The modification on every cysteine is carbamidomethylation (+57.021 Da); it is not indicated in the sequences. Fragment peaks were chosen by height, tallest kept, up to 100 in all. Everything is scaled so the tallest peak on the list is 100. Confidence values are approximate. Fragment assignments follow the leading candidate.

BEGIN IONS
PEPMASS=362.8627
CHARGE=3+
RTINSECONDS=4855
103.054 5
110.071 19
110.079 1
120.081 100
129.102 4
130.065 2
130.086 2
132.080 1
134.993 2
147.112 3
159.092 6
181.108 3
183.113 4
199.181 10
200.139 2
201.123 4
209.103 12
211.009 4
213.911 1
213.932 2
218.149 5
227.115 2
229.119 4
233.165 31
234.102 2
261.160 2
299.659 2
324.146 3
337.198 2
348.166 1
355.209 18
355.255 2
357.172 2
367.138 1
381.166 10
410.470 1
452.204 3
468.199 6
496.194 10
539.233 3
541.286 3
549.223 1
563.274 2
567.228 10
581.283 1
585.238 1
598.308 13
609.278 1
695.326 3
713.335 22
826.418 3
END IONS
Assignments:
m/z 147.11: y1+
m/z 218.15: y2+
m/z 355.21: y3+
m/z 541.29: y4+
m/z 598.31: y5+
m/z 299.66: y5++
m/z 713.34: y6+
m/z 357.17: y6++
m/z 826.42: y7+
m/z 261.16: b2+
m/z 129.10: y1-H2O+
m/z 130.09: y1-NH3+
m/z 200.14: y2-H2O+
m/z 201.12: y2-NH3+
m/z 337.20: y3-H2O+
m/z 581.28: y5-NH3+
m/z 695.33: y6-H2O+
m/z 348.17: y6-H2O++
m/z 233.17: a2+
m/z 181.11: internal HA-CO
m/z 209.10: internal HA
m/z 229.12: internal ID
m/z 324.15: internal WH
m/z 381.17: internal GWH
m/z 452.20: internal GWHA
m/z 496.19: internal DGWH
m/z 110.07: immonium H
m/z 120.08: immonium F
m/z 159.09: immonium W
Candidate: FIIDGWHAK - 0.99
PTMs: none
Calculated mass: 1085.5658 Da
Precursor error: +0.4 ppm
Intensity explained: 82%
Backbone bonds with an ion: 7 of 8
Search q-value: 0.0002
Source protein: Hydroxyacyl-coenzyme A dehydrogenase, mitochondrial (DPMN_035721, A0A9D4RN86)
Order not shown by the fragments: F1-I2

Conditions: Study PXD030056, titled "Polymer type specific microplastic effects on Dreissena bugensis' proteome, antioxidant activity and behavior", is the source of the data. The analysed material came from Dreissena rostriformis bugensis. The protein sample was treated with trypsin for digestion. MS instrument: Q Exactive HF-X.